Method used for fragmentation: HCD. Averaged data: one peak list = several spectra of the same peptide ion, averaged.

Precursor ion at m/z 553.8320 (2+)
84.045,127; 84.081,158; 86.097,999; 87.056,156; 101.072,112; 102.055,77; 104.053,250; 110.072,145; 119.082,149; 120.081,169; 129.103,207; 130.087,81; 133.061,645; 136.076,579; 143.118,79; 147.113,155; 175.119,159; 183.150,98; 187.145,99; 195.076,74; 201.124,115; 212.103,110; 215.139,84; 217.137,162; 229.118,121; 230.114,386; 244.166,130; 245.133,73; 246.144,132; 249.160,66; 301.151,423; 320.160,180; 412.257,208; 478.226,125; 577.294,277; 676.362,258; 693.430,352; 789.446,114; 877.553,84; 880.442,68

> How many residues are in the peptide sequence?
11 amino acid residues.

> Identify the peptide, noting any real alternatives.
1) TQAIPALPAPK: confident

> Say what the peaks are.
- immonium L/I, 86.097
- b3+, 301.151
- b2+, 230.114
- y7+, 693.430
- y4+, 412.257
- y1-H2O+, 129.103
- immonium K-NH3, 84.081
- y1+, 147.113
- y2+, 244.166
- immonium Q-NH3, 84.045
- immonium Q, 101.072
- b2-H2O+, 212.103
- y9+, 877.553
- y1-NH3+, 130.087

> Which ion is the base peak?
The ion at m/z 86.097 is immonium L/I, corresponding to the immonium ion of leucine or isoleucine.

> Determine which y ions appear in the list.
y1, y2, y4, y7 and y9.